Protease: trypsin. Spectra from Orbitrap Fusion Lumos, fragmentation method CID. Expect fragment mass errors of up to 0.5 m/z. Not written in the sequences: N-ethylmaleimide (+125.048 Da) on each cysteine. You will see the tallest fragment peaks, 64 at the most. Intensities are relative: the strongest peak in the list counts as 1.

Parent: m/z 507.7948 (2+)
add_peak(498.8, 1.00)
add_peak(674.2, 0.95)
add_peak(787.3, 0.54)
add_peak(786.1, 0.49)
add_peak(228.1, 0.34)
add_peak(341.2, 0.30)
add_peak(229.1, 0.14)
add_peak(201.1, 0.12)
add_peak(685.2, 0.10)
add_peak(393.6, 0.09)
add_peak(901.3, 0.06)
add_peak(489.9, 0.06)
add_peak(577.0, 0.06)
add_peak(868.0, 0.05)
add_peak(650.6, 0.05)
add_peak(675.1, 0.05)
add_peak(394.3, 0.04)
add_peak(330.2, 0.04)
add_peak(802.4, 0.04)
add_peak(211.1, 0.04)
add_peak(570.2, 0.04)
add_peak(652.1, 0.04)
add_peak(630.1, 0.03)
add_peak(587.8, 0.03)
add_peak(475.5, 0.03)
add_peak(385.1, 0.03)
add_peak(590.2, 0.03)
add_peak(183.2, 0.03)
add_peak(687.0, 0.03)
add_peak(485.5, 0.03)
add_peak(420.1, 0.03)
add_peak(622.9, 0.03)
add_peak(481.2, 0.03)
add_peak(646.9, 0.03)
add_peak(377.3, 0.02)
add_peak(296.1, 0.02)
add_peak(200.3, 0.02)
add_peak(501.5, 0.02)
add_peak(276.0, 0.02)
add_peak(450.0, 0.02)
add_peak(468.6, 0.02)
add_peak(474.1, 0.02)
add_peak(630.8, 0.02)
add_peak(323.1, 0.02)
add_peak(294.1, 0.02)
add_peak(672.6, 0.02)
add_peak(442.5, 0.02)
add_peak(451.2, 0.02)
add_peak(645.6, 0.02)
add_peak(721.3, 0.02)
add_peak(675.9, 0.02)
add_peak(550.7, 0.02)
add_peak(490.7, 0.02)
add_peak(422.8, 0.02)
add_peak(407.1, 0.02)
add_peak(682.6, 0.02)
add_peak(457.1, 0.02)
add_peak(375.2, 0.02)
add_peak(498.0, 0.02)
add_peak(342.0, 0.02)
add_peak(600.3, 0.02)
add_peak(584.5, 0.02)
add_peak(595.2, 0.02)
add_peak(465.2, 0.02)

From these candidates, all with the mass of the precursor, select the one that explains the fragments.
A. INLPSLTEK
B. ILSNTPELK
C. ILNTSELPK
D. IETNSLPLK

A
Matched b and y ions by option: 12 for A, 6 for B, 7 for C and 3 for D.

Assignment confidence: 99%
Annotated peaks: y2 (276.0) | y5 (577.0) | y6 (674.2) | y7 (787.3) | y8 (901.3) | b2 (228.1) | b3 (341.2) | b4-H2O (420.1) | prec-H2O(2+) (498.8) | y6 13C (675.1)